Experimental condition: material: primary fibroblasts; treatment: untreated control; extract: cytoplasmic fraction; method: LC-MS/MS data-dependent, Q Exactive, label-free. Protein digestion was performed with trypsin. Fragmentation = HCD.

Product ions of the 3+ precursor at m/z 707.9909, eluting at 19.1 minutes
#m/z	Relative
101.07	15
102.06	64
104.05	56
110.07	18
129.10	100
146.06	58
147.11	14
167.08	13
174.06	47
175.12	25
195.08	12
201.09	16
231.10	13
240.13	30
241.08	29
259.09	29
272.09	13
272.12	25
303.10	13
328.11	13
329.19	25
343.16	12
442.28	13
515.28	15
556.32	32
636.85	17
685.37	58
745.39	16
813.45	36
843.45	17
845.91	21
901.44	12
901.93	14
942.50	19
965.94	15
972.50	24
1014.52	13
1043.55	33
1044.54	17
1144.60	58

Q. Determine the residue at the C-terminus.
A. Arginine (R).

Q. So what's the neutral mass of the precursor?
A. By the relation M = (m/z − 1.00728) × 3, M is 2120.951 Da.

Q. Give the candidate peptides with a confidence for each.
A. [Acetyl]-MEESDSEKTTEKENLGPR - 99%

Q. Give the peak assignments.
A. 102.06 [imm E] | 104.05 [imm M] | 146.06 [a1] | 174.06 [b1] | 175.12 [y1] | 231.10 [int(TE)] | 241.08 [int(EE-H2O)] | 259.09 [int(EE)] | 303.10 [b2] | 329.19 [y3] | 442.28 [y4] | 556.32 [y5] | 636.85 [y11++] | 685.37 [y6] | 813.45 [y7] | 845.91 [y15++] | 901.44 [y16-H2O++] | 901.93 [y16-NH3++] | 942.50 [y8] | 965.94 [y17-H2O++] | 1043.55 [y9] | 1144.60 [y10]

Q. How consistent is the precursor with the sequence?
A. Theory gives m/z 707.9917; the error is then -1.1 ppm.

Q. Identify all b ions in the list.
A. b1 and b2.